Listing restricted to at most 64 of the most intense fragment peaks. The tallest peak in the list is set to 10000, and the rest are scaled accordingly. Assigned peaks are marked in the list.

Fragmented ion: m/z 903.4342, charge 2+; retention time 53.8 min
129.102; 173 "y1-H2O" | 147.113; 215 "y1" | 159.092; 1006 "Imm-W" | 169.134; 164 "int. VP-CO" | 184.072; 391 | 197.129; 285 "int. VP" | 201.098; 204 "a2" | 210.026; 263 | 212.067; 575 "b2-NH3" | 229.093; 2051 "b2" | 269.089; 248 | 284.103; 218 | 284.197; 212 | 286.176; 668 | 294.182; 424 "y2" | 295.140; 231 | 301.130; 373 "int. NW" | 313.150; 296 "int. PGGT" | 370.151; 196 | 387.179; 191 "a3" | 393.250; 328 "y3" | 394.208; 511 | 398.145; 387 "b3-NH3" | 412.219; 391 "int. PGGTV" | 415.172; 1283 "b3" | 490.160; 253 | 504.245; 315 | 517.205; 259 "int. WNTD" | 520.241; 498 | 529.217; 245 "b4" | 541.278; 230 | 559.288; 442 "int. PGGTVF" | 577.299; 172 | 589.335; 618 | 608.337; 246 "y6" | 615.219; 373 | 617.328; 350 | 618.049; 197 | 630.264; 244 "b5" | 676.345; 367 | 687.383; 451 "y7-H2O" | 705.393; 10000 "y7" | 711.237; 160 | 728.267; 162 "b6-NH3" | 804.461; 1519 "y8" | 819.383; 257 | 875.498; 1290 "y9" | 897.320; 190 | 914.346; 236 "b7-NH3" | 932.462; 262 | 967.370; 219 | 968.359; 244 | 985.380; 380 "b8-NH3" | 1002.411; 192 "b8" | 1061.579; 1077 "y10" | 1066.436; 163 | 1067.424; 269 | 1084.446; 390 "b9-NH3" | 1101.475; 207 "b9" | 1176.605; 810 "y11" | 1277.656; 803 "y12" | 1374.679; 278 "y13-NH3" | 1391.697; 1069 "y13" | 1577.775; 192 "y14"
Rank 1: NNWNTDWAVPGGTVFK
Confidence: 0.99
Mods: none
Bonds covered: 12 of 15
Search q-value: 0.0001
Protein match: Sll0756 protein (sll0756, Q55623)
Position in protein: 106-121
Taxon: Synechocystis sp.
Neutral mass: 1804.854 Da
Residues the ladder does not order: G11-T13

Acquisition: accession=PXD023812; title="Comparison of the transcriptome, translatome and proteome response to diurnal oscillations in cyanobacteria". The sample comes from Synechocystis sp. PCC 6803 substr. GT-I. Peptides were generated by digestion with trypsin. MS2 spectra: HCD, acquired on Q Exactive HF.